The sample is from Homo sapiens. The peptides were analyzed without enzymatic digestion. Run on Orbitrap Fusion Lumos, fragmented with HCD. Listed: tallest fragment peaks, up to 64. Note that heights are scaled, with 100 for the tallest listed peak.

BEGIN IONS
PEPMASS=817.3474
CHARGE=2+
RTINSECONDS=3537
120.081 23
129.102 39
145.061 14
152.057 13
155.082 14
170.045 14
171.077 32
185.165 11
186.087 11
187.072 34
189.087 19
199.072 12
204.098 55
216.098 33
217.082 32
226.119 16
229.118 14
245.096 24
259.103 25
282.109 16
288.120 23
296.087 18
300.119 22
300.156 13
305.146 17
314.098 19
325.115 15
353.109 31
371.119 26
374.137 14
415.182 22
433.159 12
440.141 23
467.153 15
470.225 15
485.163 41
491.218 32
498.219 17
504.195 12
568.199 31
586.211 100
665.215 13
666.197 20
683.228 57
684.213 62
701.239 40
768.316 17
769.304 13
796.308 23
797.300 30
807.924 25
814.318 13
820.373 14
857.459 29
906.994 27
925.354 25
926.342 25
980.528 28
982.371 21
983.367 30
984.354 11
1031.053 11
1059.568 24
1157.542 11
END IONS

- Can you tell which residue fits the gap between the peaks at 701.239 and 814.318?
  Subtraction gives 113.079, which matches the residue mass of leucine or isoleucine (L/I) (113.084).

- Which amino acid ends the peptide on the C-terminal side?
  Alanine, A.

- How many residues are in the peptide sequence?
  16 amino acid residues.

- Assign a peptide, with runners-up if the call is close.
  [-17.0265]-QDSGNTDIEGIDTTNA
Estimated confidence: firm
Also possible: none

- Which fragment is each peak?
  586.211 is b6, 684.213 is b7-NH3, 683.228 is b7-H2O, 204.098 is y2, 485.163 is b5, 701.239 is b7, 187.072 is y2-NH3, 216.098 is NT internal, 217.082 is TD internal, 353.109 is b4-H2O, 568.199 is b6-H2O, 797.300 is b8-NH3, 983.367 is b10-NH3, 371.119 is b4, 259.103 is SGN internal, 926.342 is b9-NH3, 925.354 is b9-H2O, 796.308 is b8-H2O, 288.120 is y3-NH3, 415.182 is DIEG internal, 982.371 is b10-H2O, 189.087 is TD-CO internal, 314.098 is b3, 296.087 is b3-H2O, 305.146 is y3, 467.153 is b5-H2O, 229.118 is DI internal, 145.061 is SG internal, 820.373 is y8, 300.156 is IEG internal, 814.318 is b8, 199.072 is a2, 504.195 is y5-NH3, 186.087 is y2-H2O

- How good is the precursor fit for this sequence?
  Since the calculated m/z is 817.3448, the error works out to +3.1 ppm.

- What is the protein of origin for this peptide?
  Hydroxymethylglutaryl-CoA synthase, mitochondrial (HMGCS2, P54868), residues 150 to 165.

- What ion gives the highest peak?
  Peak m/z 586.211 -> b6: the first 6 residues (QDSGNT), charge 1+.

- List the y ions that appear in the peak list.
  y2, y3 and y8.